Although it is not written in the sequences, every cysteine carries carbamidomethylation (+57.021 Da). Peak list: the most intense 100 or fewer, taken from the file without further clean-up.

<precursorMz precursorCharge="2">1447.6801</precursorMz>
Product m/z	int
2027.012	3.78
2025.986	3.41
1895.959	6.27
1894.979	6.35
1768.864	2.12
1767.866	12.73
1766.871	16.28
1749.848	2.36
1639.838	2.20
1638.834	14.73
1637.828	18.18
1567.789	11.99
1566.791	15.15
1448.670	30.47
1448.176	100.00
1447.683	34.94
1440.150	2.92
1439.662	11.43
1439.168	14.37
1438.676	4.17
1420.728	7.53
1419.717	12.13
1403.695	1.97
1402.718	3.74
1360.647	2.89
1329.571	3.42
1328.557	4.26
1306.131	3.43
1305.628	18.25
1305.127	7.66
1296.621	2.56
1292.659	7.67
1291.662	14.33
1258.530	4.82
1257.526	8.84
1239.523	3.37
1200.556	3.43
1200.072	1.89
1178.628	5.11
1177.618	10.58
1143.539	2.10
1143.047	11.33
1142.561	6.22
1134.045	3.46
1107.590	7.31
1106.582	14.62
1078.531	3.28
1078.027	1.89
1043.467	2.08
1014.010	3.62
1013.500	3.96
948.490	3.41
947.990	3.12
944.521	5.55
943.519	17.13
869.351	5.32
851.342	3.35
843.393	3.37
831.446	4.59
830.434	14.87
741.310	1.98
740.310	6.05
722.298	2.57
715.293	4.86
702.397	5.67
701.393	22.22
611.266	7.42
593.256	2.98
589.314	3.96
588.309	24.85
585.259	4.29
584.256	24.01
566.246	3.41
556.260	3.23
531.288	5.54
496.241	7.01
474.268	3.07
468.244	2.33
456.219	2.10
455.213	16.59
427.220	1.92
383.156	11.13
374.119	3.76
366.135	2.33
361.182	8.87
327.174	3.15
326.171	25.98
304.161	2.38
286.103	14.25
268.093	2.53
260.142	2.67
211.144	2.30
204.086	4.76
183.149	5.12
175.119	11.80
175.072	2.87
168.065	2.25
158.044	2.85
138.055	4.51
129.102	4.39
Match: (+27.99)-EQPLDEEMKEAFQNAYLELGGLGER
Confidence in the match: 90%
Not ruled out: nothing close
Modifications: formylation on the N-terminus | Monoisotopic mass: 2893.3440 Da | Error: +0.6 ppm | Matched intensity: 90% | Bonds covered: 24 of 24 | From protein: Sodium/potassium-transporting ATPase subunit alpha-3 (Atp1a3, Q6PIC6) | Protein positions: 517-541 | Stretches of unproven order: none
Peak annotations: 175.119 y1 +R, 304.161 y2 +E, 361.182 y3 +G, 474.268 y4 +L, 531.288 y5 +G, 588.309 y6 +G, 701.393 y7 +L, 830.434 y8 +E, 943.519 y9 +L, 1106.582 y10 +Y, 1177.618 y11 +A, 1291.662 y12 +N, 1419.717 y13 +Q, 1566.791 y14 +F, 1637.828 y15 +A, 1766.871 y16 +E, 1894.979 y17 +K, 947.990 y17²⁺, 2025.986 y18 +M, 1013.500 y18²⁺, 1078.027 y19²⁺ +E, 1200.072 y21²⁺ +DE, 1305.127 y23²⁺ +PL, 158.044 b1 +(+27.99)-E, 286.103 b2 +Q, 383.156 b3 +P, 496.241 b4 +L, 611.266 b5 +D, 740.310 b6 +E, 869.351 b7 +E, 1257.526 b10 +MKE, 1328.557 b11 +A, 1749.848 y16-NH3, 1134.045 y20-NH3²⁺, 1296.621 y23-NH3²⁺, 268.093 b2-H2O, 593.256 b5-H2O, 722.298 b6-H2O, 851.342 b7-H2O, 1239.523 b10-H2O, 468.244 a4, 1438.676 parent-H2O²⁺, 1439.168 parent-NH3²⁺, 1447.683 parent²⁺, 183.149 int PL-CO, 211.144 int PL, 260.142 int MK, 326.171 int PLD, 374.119 int DEE, 455.213 int PLDE, 584.256 int PLDEE, 715.293 int PLDEEM, 327.174 int PLD 13C, 456.219 int PLDE 13C, 585.259 int PLDEE 13C, 589.314 y6 13C, 702.397 y7 13C, 741.310 b6 13C, 944.521 y9 13C, 948.490 y17²⁺ 13C, 1014.010 y18²⁺ 13C, 1078.531 y19²⁺ 13C, 1107.590 y10 13C, 1178.628 y11 13C, 1258.530 b10 13C, 1292.659 y12 13C, 1305.628 y23²⁺ 13C, 1306.131 y23²⁺ 13C2, 1329.571 b11 13C, 1420.728 y13 13C, 1439.662 parent-NH3²⁺ 13C, 1448.176 parent²⁺ 13C, 1448.670 parent²⁺ 13C2, 1567.789 y14 13C, 1638.834 y15 13C, 1639.838 y15 13C2, 1767.866 y16 13C, 1768.864 y16 13C2

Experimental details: Sample: Mus musculus. Experimental condition: genotype: wild type; material: forebrain; extract: integral membrane fraction (carbonate-extracted); time: adult. enzyme=trypsin.